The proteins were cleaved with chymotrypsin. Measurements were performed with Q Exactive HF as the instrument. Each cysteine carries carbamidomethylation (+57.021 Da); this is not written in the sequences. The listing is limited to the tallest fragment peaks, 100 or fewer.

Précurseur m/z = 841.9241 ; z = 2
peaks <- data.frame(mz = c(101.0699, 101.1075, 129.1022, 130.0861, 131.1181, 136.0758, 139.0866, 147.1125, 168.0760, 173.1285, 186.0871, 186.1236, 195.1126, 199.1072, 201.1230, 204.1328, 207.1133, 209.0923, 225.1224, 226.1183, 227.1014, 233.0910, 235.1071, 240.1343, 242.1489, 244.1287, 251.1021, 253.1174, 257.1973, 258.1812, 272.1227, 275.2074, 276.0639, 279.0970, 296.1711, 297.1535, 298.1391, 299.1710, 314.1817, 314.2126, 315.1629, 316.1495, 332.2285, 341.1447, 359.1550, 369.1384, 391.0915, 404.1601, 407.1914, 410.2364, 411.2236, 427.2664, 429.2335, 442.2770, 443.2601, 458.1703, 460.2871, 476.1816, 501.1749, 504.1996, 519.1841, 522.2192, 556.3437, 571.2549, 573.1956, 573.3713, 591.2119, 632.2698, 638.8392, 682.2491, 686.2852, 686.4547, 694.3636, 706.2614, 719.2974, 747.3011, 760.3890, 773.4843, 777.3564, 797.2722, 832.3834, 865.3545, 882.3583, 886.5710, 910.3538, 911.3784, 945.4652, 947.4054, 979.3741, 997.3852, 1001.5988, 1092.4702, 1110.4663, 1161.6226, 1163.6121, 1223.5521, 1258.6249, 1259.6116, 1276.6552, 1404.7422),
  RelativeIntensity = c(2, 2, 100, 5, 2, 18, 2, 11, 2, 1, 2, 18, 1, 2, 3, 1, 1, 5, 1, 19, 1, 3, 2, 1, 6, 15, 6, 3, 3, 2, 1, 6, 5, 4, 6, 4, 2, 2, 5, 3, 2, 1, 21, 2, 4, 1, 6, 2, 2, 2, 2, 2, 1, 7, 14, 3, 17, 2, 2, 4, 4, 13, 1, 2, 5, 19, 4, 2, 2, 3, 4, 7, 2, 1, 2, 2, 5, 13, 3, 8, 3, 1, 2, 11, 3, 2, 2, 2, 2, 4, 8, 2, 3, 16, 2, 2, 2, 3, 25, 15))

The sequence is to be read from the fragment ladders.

The 2+ precursor at m/z 841.9241 corresponds to a neutral mass of 1681.834 Da.

The y-ion series, read from the C-terminus, with a start of 19.018 (water plus a proton):
y1 147.1125: +128.0947 = K
y2 275.2074: +128.0949 = K
y3 332.2285: +57.0211 = G
y4 460.2871: +128.0586 = Q
y5 573.3713: +113.0842 = L/I
y6 686.4547: +113.0834 = L/I
y7 773.4843: +87.0296 = S
y8 886.5710: +113.0867 = L/I
y9 1001.5988: +115.0278 = D
y10 1161.6226: +160.0238 = C(+57.02)
y11 1276.6552: +115.0326 = D
y12 1404.7422: +128.0870 = K
Beyond the last y ion, up to the whole peptide (MH+): 278.10 = a gap (could be D + Y, or F + M, in either order)

Reading the b ions from the N-terminus, with a proton (1.007) as the start:
b2 279.0970: +278.0897 = a gap (could be D + Y, or F + M, or M + M(+15.99), in either order)
b3 407.1914: +128.0944 = K
b4 522.2192: +115.0278 = D
b5 682.2491: +160.0299 = C(+57.02)
b6 797.2722: +115.0231 = D
b7 910.3538: +113.0816 = L/I
b8 997.3852: +87.0314 = S
b9 1110.4663: +113.0811 = L/I
b10 1223.5521: +113.0858 = L/I

Result: <gap 278.0897>KDCDLSLLQGKK, incomplete where a mass is shown. Mass does not tell L from I, so L stands for either.

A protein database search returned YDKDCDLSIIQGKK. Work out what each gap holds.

- YD: calculated 278.090, observed 278.0897
Whole peptide: calculated 1681.835 Da, measured 1681.834.

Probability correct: 0.99
Peak labels: y1 +K at 147.1125, y2 +K at 275.2074, y3 +G at 332.2285, y4 +Q at 460.2871, y5 +I at 573.3713, y6 +I at 686.4547, y7 +S at 773.4843, y8 +L at 886.5710, y9 +D at 1001.5988, y10 +C at 1161.6226, y11 +D at 1276.6552, y12 +K at 1404.7422, y13++ +D at 760.3890, b2 +YD at 279.0970, b3 +K at 407.1914, b4 +D at 522.2192, b5 +C at 682.2491, b6 +D at 797.2722, b7 +L at 910.3538, b8 +S at 997.3852, b9 +I at 1110.4663, b10 +I at 1223.5521, y1-H2O at 129.1022, y1-NH3 at 130.0861, y2-H2O at 257.1973, y2-NH3 at 258.1812, y4-H2O at 442.2770, y4-NH3 at 443.2601, y5-NH3 at 556.3437, y12-NH3++ at 694.3636, b8-H2O at 979.3741, b9-H2O at 1092.4702, a2 at 251.1021, a7 at 882.3583, int LS-CO at 173.1285, int QG at 186.0871, int GK at 186.1236, int LS at 201.1230, int IQ at 242.1489, int DK at 244.1287, int DC at 276.0639, int DLS-H2O at 298.1391, int IQG at 299.1710, int QGK at 314.1817, int DLS at 316.1495, int DKD at 359.1550, int DCD at 391.0915, int KDC at 404.1601, int IQGK at 427.2664, int DLSI at 429.2335, int CDLS at 476.1816, int DKDC at 519.1841, immonium Q at 101.0699, immonium K at 101.1075, immonium Y at 136.0758